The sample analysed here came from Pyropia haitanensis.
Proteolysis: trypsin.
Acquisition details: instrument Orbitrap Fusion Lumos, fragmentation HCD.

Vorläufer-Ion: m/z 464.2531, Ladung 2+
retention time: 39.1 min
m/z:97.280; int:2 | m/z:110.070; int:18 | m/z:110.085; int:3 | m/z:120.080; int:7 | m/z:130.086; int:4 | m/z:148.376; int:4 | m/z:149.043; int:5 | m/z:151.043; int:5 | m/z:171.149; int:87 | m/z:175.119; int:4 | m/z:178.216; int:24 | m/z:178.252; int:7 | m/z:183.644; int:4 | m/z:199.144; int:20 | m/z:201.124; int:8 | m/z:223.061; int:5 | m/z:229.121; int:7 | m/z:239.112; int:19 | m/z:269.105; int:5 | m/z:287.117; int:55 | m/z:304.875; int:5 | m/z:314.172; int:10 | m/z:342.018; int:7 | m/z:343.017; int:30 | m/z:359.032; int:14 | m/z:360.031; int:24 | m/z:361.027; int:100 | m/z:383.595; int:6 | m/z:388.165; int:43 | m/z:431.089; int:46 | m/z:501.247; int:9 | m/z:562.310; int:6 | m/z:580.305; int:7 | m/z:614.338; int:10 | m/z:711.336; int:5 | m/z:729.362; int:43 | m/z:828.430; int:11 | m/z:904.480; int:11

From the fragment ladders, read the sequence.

Neutral precursor mass: 926.492 Da, from m/z 464.2531 at charge 2+.

y ladder (C-terminus first), start = water + proton (19.018):
y2 287.117: +268.099 = a gap that could be H + M
y3 388.165: +101.048 = T
y4 501.247: +113.082 = L/I
y5 614.338: +113.091 = L/I
y6 729.362: +115.024 = D
y7 828.430: +99.068 = V
Gap between the last y ion and the whole peptide (MH+): 99.07 = V

For the b series, read from the N-terminus and start from a proton (1.007):
b2 199.144: +198.137 = perhaps V + V
b3 314.172: +115.028 = D

Sequence with mass gaps: VVDLLT<gap 268.099>. Read L as L or I.

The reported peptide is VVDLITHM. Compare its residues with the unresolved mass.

HM weighs 268.099, for the gap of 268.099.
Whole peptide: calculated 926.490 Da, measured 926.492.

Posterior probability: 99%
Fragment ions: [(110.07, "imm(H)"), (171.15, "a2"), (199.14, "b2"), (239.11, "internal TH"), (269.11, "y2-H2O"), (287.12, "y2"), (314.17, "b3"), (388.17, "y3"), (501.25, "y4"), (614.34, "y5"), (729.36, "y6"), (828.43, "y7")]